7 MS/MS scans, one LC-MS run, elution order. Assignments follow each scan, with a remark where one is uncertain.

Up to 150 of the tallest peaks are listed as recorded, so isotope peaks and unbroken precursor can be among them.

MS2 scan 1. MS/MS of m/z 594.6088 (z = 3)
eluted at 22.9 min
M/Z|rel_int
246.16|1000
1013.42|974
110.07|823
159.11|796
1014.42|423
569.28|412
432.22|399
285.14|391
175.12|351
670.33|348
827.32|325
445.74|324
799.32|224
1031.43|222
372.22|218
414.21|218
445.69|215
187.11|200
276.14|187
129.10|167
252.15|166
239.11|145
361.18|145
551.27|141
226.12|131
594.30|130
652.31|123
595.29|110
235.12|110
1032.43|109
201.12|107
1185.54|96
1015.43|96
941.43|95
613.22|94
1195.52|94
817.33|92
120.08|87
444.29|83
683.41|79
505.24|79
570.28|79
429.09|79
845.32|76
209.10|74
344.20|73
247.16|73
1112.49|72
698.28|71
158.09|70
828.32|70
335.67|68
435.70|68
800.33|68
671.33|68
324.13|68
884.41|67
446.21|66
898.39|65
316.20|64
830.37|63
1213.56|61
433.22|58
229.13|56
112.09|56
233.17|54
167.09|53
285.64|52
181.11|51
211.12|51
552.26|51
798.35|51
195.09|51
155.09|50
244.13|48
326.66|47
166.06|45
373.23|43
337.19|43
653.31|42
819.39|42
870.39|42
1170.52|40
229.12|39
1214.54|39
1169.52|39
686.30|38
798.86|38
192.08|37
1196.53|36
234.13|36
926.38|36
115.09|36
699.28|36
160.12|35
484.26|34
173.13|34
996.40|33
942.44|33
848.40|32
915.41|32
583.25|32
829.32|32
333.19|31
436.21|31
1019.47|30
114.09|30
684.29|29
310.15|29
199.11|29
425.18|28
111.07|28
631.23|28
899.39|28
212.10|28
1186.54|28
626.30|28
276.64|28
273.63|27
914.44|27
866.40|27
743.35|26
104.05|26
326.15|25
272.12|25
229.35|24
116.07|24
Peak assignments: nothing assigned
Proposed peptide: no peptide assigned

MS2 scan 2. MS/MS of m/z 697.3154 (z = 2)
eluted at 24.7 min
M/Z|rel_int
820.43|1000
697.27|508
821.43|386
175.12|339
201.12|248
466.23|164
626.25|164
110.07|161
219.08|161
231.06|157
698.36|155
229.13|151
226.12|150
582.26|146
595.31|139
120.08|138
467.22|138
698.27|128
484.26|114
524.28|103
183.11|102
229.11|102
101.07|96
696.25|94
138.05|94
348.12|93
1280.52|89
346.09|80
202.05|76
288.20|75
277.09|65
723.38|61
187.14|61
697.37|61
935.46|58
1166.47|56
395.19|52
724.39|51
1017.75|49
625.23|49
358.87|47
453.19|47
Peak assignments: nothing assigned
Proposed peptide: none found

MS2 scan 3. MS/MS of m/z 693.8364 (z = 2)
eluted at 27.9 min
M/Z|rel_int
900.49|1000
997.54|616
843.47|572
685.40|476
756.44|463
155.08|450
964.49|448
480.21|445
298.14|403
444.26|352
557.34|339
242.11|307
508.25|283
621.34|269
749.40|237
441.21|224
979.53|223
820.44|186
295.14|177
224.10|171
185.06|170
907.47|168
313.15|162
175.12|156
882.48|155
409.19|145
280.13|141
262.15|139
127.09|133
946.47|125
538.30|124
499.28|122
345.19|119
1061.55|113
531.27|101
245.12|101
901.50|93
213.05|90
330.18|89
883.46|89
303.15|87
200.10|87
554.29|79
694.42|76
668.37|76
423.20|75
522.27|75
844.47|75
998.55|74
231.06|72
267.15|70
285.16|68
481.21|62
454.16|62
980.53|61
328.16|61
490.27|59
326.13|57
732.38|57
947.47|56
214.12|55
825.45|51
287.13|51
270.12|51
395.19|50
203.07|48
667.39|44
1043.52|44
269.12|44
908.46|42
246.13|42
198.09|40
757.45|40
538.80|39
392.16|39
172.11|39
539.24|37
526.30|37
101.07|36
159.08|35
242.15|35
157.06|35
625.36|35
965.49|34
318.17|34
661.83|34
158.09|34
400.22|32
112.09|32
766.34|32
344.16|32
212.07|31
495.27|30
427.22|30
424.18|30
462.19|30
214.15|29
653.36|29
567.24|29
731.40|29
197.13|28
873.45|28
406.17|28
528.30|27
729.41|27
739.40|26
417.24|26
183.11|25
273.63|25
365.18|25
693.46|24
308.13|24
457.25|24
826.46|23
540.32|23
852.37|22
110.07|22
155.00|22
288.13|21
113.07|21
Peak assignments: 101.07: imm Q, 112.09: imm R-NH3, 158.09: y1-NH3+, 175.12: y1+, 185.06: a2+, 213.05: b2+, 224.10: internal PGS-H2O, 242.11: internal PGS, 245.12: y2-NH3+, 246.13: y2-NH3+ M+1, 262.15: y2+, 269.12: internal SAQ-H2O, 287.13: internal SAQ, 298.14: a3+, 308.13: b3-H2O+, 313.15: internal PGSA, 326.13: b3+, 345.19: y3-CH4SO+, 392.16: y3-NH3+, 400.22: internal SAQI, 409.19: y3+, 441.21: internal PGSAQ, 444.26: y4-CH4SO+, 480.21: b5+, 481.21: b5+ M+1, 499.28: y10-CH4SO++, 508.25: y4+, 522.27: y10-H2O++, 531.27: y10++, 539.24: a6+, 554.29: internal PGSAQI, 557.34: y5-CH4SO+, 567.24: b6+, 621.34: y5+, 661.83: parent-CH4SO++, 685.40: y6-CH4SO+, 749.40: y6+, 756.44: y7-CH4SO+, 766.34: b8+, 820.44: y7+, 843.47: y8-CH4SO+, 844.47: y8-CH4SO+ M+1, 900.49: y9-CH4SO+, 901.50: y9-CH4SO+ M+1, 907.47: y8+, 908.46: y8+ M+1, 946.47: y9-H2O+, 947.47: y9-H2O+ M+1, 964.49: y9+, 965.49: y9+ M+1, 997.54: y10-CH4SO+, 998.55: y10-CH4SO+ M+1, 1043.52: y10-H2O+, 1061.55: y10+
Proposed peptide: D[Dehydrated]DLPGSAQIVM[Oxidation]SR
How sure: toss-up
Lower-ranked matches: DD[Dehydrated]LPGSAQIVM[Oxidation]SR (toss-up)
The fragments leave the site open.
Species: Haloferax volcanii

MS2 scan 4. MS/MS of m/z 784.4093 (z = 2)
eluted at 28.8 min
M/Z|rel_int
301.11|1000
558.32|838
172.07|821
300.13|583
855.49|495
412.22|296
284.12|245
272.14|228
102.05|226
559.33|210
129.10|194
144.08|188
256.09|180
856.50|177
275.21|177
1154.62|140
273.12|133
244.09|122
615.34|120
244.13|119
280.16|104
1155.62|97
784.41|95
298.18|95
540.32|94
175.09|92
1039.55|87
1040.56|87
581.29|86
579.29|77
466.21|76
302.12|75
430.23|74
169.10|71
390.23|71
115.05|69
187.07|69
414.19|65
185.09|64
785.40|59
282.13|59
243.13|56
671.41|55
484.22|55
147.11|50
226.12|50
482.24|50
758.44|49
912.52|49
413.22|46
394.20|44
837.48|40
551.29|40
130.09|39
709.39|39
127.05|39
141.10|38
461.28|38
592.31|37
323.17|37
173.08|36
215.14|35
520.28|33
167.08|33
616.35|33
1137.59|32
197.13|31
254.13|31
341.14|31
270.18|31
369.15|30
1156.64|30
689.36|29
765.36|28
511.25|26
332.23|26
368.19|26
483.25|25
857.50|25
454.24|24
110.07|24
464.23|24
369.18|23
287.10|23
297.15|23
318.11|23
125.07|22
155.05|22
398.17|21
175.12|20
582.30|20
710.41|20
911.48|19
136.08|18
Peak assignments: 102.05: a1+, 129.10: y1-H2O+, 130.09: y1-NH3+, 147.11: y1+, 187.07: b2+, 275.21: y2+, 280.16: internal PSI-H2O, 284.12: internal PAD, 298.18: internal PSI, 390.23: y3+, 412.22: internal PADK, 413.22: internal PADK M+1, 540.32: y5-H2O+, 558.32: y5+, 559.33: y5+ M+1, 581.29: internal PSIPAD, 582.30: internal PSIPAD M+1, 671.41: y6+, 758.44: y7+, 837.48: y8-H2O+, 855.49: y8+, 856.50: y8+ M+1, 857.50: y8+ M+2
Proposed peptide: EGELPWPSIPADKK selected as M+1
How sure: very likely
PTMs: none
Elemental formula: C72H111N17O22
Monoisotopic mass: 1565.8090 Da
Bonds covered: 8 of 13
Species: Haloferax volcanii
Residues the ladder does not order: E1-G2, E3-W6, P10-A11

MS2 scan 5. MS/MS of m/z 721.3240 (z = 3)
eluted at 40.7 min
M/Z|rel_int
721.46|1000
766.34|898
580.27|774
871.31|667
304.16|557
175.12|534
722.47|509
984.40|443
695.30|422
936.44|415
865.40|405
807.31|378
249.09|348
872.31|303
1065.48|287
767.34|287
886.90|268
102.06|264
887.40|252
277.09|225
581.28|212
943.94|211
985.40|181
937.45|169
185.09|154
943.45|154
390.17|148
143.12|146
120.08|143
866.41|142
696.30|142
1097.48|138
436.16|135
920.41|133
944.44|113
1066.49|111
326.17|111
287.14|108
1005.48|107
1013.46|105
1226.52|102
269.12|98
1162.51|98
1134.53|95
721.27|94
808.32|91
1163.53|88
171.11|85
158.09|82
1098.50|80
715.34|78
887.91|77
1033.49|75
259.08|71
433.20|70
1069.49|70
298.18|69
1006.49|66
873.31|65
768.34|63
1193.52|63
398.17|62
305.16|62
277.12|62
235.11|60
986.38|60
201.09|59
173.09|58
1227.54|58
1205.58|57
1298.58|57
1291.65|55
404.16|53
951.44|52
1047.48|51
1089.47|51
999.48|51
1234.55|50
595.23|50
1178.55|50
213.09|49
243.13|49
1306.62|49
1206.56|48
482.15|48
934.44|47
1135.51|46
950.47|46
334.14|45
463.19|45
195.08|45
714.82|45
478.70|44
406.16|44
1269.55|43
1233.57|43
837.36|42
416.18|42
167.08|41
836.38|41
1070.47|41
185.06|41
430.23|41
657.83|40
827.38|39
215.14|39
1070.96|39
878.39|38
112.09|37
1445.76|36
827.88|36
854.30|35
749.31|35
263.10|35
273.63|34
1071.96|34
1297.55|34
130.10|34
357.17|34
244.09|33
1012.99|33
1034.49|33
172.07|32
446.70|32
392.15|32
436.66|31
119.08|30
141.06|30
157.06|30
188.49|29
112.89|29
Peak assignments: 102.06: imm E, 112.09: imm R-NH3, 120.08: imm F, 143.12: internal AV-CO, 158.09: y1-NH3+, 171.11: internal AV, 173.09: internal EA-CO, 175.12: y1+, 201.09: internal EA, 213.09: b2-CH4SO+, 215.14: internal LT, 235.11: internal DF-CO, 243.13: internal EL, 244.09: internal QD, 249.09: a2+, 259.08: b2-H2O+, 263.10: internal DF, 277.09: b2+, 277.12: internal FE, 287.14: y2-NH3+, 304.16: y2+, 305.16: y2+ M+1, 326.17: b3-CH4SO+, 334.14: internal ADF, 390.17: b3+, 392.15: internal DFE, 406.16: internal FEE, 416.18: y3-NH3+, 433.20: y3+, 482.15: internal TQDD[Cation:Na], 580.27: y4+, 581.28: y4+ M+1, 695.30: y5+, 696.30: y5+ M+1, 749.31: y6-NH3+, 766.34: y6+, 767.34: y6+ M+1, 807.31: b7-CH4SO+, 808.32: b7-CH4SO+ M+1, 827.38: y14-H2O++, 827.88: y14-H2O++ M+1, 836.38: y14++, 865.40: y7+, 866.41: y7+ M+1, 871.31: b7+, 872.31: b7+ M+1, 873.31: b7+ M+2, 878.39: y15-NH3++, 886.90: y15++, 887.40: y15++ M+1, 887.91: y15++ M+2, 934.44: y16-H2O++, 936.44: y8+, 937.45: y8+ M+1, 943.45: y16++, 943.94: y16++ M+1, 944.44: y16++ M+2, 984.40: b8+, 985.40: b8+ M+1, 1033.49: b9-CH4SO+, 1034.49: b9-CH4SO+ M+1, 1047.48: y9-H2O+, 1065.48: y9+, 1066.49: y9+ M+1, 1069.49: a9+, 1097.48: b9+, 1226.52: b10+, 1233.57: b11-CH4SO+, 1291.65: y11+, 1297.55: b11+
Proposed peptide: M[Oxidation]ELTQDDLLEAVADFEER plus a sodium ion in place of a proton (+21.982 Da), site not determined
How sure: very likely

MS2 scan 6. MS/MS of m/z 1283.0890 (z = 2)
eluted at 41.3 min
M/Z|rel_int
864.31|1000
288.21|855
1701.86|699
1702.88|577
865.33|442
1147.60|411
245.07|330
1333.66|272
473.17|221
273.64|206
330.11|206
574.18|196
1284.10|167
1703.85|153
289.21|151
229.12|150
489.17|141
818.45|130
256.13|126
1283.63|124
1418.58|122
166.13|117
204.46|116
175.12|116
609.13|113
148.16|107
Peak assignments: 175.12: y1+, 229.12: internal ID, 256.13: internal PSA, 288.21: y2+, 289.21: y2+ M+1, 473.17: b4+, 818.45: y8+, 864.31: b7+, 1147.60: y11+, 1333.66: y13+, 1418.58: b13+, 1701.86: y17+
Proposed peptide: M[Oxidation]D[Dehydrated]IDEFDPSAIADVTEGLTGSDLR
How sure: long shot
Lower-ranked matches: M[Oxidation]DID[Dehydrated]EFDPSAIADVTEGLTGSDLR (long shot)
The fragments leave the site open.

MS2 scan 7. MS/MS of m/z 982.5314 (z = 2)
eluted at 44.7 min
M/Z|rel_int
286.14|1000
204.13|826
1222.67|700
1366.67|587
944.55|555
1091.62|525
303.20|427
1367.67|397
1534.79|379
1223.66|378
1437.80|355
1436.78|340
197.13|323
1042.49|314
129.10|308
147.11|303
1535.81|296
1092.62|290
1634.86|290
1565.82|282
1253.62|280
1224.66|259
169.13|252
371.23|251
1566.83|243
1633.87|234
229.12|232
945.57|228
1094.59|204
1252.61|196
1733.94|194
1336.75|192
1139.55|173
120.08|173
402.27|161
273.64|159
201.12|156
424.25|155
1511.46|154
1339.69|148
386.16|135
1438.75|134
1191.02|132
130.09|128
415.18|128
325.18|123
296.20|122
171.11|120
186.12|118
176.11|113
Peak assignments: nothing assigned
Proposed peptide: not identified

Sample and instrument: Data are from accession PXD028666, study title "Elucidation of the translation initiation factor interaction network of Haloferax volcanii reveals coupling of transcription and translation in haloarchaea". The sample analysed here came from Haloferax volcanii. The study maps the protein-protein interaction network of archaeal translation initiation factors and RNA polymerase subunits in Haloferax volcanii. N-terminally His6-tagged baits were overproduced in deletion or wild-type strains, affinity isolated under high salt, and co-isolated proteins identified by LC-MS/MS, with DHFR-overproducing and empty-vector strains as negative controls, in three biological replicates. Nickel-chelating Sepharose affinity eluates dialyzed, trypsin digested, C18 desalted; nanoLC on 50 cm C18 column, Orbitrap Velos Pro, data-dependent CID or HCD MS/MS; Proteome Discoverer SEQUEST search. Conditions of this sample: material: cytoplasmic extract, nickel affinity eluate; extract: His6-tag co-affinity isolation, tryptic digest. The digestion used trypsin. How were the spectra acquired? On LTQ Orbitrap Velos, using HCD.